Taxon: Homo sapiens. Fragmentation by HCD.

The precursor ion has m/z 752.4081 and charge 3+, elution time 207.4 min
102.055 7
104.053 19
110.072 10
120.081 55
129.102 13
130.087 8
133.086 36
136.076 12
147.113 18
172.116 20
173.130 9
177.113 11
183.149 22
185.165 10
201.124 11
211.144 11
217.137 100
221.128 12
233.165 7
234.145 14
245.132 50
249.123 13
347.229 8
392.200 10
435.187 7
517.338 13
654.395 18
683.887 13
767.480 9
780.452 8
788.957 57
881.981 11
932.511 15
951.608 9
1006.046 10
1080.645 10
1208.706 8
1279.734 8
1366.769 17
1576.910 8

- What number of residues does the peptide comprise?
  21 residues long.

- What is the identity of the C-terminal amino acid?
  Residue: lysine (K).

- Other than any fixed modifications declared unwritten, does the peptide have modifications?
  Negative.

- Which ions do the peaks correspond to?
  y1 (147.11), y2 (234.15), y3 (347.23), y5 (517.34), y6 (654.40), y7 (767.48), y9 (951.61), y10 (1080.65), y11 (1208.71), y12 (1279.73), y13 (1366.77), y13++ (683.89), y15 (1576.91), y15++ (788.96), y17++ (881.98), y18++ (932.51), y19++ (1006.05), b2 (245.13), b3 (392.20), y1-H2O (129.10), y1-NH3 (130.09), y15-NH3++ (780.45), a2 (217.14), int IS-CO (173.13), int PI-CO (183.15), int IS (201.12), int PI (211.14), int FT-CO (221.13), int FT (249.12), int FTGE (435.19), imm(E) (102.06), imm(M) (104.05), imm(H) (110.07), imm(F) (120.08)

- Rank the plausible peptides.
  #1 MLFTGEPISAQEALLHGLLSK, probability 99%

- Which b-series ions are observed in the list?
  b2 and b3.

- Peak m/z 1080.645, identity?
  The annotation at m/z 1080.645 is y10, which stands for the last 10 residues (EALLHGLLSK), charge 1+.